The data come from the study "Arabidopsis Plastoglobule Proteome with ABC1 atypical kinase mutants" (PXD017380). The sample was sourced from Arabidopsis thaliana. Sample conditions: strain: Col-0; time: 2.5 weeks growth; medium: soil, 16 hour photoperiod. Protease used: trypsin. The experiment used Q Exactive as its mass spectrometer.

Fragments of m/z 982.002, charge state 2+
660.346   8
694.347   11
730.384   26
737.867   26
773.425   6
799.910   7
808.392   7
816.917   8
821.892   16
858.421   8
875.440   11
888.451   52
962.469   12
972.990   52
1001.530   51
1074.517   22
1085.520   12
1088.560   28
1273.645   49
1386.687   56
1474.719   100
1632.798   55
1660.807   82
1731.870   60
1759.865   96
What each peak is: y8 (875.440), y9 (962.469), y13++ (730.384), b7 (773.425), b8 (888.451), b9 (1001.530), b10 (1088.560), b12 (1273.645), b13++ (694.347), b14 (1474.719), b14++ (737.867), b15 (1660.807), b16 (1759.865), y8-NH3 (858.421), b15-H2O++ (821.892), a15 (1632.798), a16 (1731.870), precursor-H2O++ (972.990)
Possible peptides:
* SSLTDRIDISGQNSWVGK, confident, 99%
Elemental formula: C83H135N25O30; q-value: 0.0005; Protein match: Triosephosphate isomerase, chloroplastic (TIM, Q9SKP6); Protein positions: 113-130; Organism: Arabidopsis thaliana; Neutral mass: 1961.989 Da; Residues whose order the peaks leave open: S1-D5, R6-I7, G11-Q12, G17-K18